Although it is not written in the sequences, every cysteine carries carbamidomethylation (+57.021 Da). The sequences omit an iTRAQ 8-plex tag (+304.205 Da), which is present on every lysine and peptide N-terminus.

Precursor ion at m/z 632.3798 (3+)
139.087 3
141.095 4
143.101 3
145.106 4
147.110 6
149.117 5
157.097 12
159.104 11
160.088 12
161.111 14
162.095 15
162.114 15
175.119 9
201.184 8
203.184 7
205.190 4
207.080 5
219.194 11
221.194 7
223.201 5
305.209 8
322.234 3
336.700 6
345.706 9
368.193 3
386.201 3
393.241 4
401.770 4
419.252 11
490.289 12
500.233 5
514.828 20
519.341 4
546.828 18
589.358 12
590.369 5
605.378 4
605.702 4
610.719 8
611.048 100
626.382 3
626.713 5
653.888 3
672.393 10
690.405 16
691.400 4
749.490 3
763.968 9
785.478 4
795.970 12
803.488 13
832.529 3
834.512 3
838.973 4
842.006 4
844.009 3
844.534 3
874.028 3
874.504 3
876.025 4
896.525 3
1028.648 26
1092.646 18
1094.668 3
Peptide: NAVTIPVM[Oxidation]AKAR (prob. 99%)
Monoisotopic mass: 1894.1284 Da | Mass error: -5.7 ppm | Bonds covered: 8 of 11 | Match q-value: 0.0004 | Measured neutral mass: 1894.118 Da
Explained peaks: y1 at 175.119, whole tag at 305.209, b1 at 419.252, b2 at 490.289, y7-CH4SO(2+) at 514.828, y7(2+) at 546.828, b3 at 589.358, precursor-CH4SO(3+) at 611.048, precursor-H2O(3+) at 626.382, precursor-H2O(3+) M+1 at 626.713, y9(2+) at 653.888, b4-H2O at 672.393, b4 at 690.405, y4 at 749.490, b5-H2O at 785.478, b5 at 803.488, y5-CH4SO at 832.529, y5 at 896.525, y7-CH4SO at 1028.648, y7 at 1092.646

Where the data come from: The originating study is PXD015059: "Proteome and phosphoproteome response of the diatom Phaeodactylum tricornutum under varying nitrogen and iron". Sample: Phaeodactylum tricornutum. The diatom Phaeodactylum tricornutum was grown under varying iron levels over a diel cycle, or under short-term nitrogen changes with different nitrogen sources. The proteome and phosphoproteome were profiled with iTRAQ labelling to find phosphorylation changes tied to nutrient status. Digestion was done with trypsin. Note that the instrument was LTQ Orbitrap Velos.